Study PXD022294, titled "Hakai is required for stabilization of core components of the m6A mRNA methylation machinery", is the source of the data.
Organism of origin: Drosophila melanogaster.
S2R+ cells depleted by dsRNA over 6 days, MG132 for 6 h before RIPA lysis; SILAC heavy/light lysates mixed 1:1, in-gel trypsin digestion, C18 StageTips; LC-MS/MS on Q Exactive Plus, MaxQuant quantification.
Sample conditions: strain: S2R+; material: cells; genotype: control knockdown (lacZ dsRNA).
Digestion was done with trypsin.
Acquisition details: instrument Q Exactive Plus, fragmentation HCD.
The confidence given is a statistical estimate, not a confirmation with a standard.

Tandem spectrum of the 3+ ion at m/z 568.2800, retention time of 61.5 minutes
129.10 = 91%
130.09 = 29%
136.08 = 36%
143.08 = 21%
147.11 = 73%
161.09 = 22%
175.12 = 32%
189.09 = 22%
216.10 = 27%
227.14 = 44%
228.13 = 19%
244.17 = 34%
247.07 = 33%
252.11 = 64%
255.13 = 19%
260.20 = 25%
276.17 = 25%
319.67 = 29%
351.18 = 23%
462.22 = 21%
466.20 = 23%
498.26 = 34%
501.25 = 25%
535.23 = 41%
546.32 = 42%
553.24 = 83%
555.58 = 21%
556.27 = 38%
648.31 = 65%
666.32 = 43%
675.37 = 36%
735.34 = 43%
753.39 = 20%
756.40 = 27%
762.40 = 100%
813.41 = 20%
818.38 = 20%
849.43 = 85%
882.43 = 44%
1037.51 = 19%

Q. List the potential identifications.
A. NHVDSISTSSESQAIK [0.99]

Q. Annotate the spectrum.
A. 147.11 (y1), 260.20 (y2), 546.32 (y5), 675.37 (y6), 762.40 (y7), 849.43 (y8), 1037.51 (y10), 252.11 (b2), 351.18 (b3), 466.20 (b4), 553.24 (b5), 666.32 (b6), 129.10 (y1-H2O), 130.09 (y1-NH3), 535.23 (b5-H2O), 648.31 (b6-H2O), 735.34 (b7-H2O), 462.22 (b9-H2O++), 161.09 (int(ST-CO)), 189.09 (int(ST)), 216.10 (int(SQ))

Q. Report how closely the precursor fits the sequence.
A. The theoretical value, m/z 568.2796, yields a relative error of +0.7 ppm.

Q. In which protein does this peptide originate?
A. Protein BCL9 homolog (lgs, Q961D9), residues 468 to 483.

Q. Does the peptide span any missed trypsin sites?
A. None present.